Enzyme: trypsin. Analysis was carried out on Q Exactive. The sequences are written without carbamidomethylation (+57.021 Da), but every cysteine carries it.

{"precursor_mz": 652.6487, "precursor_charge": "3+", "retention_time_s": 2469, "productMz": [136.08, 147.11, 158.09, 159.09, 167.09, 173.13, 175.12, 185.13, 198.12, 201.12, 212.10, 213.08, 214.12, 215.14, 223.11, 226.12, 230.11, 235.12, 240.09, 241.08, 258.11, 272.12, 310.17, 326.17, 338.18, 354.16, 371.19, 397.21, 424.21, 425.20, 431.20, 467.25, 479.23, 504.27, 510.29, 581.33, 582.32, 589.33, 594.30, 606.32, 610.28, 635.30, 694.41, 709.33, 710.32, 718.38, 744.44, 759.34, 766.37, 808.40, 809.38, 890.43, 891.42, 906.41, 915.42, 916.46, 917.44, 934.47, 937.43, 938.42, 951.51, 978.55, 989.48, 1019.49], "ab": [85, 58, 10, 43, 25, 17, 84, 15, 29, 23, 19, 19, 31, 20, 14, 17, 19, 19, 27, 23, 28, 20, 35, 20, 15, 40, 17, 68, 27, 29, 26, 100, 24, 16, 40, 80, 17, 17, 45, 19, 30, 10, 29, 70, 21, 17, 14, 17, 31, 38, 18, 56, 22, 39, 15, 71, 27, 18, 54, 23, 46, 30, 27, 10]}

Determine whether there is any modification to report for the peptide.
No.

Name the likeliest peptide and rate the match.
KKEEDEFIEVDQQYR
Confidence: 0.99

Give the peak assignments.
175.12 [y1], 338.18 [y2], 594.30 [y4], 709.33 [y5], 808.40 [y6], 937.43 [y7], 759.34 [b6], 906.41 [b7], 1019.49 [b8], 891.42 [b14 2+], 158.09 [y1-NH3], 136.08 [imm Y]

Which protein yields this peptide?
EGF-like domain-containing protein (DPMN_003895, A0A9D4MP67), residues 2994 to 3008.